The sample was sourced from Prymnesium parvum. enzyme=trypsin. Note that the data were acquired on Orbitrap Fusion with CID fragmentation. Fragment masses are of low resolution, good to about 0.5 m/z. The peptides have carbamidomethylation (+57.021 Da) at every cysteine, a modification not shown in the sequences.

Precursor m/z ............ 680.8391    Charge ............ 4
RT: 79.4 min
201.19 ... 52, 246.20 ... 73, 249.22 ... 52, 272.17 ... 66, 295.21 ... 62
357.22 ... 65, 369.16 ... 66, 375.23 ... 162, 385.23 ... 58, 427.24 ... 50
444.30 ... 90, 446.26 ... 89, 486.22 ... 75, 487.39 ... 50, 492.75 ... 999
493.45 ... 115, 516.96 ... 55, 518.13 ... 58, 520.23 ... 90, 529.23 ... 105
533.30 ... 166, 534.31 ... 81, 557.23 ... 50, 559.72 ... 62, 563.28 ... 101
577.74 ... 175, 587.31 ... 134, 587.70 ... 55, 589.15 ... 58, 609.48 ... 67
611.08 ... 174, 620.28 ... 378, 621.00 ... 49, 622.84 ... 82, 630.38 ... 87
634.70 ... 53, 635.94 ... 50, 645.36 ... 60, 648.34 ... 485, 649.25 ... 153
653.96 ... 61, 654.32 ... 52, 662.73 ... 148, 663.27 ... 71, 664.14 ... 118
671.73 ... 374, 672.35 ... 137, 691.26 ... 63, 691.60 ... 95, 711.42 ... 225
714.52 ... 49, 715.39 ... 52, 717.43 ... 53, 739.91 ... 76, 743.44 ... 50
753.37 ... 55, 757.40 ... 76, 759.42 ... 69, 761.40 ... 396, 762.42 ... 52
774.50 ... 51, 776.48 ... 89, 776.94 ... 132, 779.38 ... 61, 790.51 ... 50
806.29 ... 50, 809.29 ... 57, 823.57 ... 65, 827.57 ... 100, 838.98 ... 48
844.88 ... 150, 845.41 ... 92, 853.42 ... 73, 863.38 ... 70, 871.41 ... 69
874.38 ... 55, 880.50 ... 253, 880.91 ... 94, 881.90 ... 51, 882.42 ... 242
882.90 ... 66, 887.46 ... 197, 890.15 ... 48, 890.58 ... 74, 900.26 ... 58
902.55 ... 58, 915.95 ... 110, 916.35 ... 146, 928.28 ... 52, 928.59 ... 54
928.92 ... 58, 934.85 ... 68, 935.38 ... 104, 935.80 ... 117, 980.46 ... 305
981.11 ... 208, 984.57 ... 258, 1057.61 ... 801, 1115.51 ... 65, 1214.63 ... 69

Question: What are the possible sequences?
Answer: SRPVILIDTPGHDDTAAAEIDSAEAR (almost certain)

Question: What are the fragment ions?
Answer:
m/z 648.34: y6
m/z 761.40: y7
m/z 980.46: b19++
m/z 880.50: b17++
m/z 611.08: b18+++
m/z 533.30: y5
m/z 375.23: y3
m/z 649.25: y6 isotope
m/z 844.88: b16++
m/z 916.35: b18++
m/z 446.26: y4
m/z 630.38: y6-H2O
m/z 890.58: y8
m/z 246.20: y2
m/z 863.38: y17++
m/z 357.22: y3-H2O
m/z 743.44: y7-H2O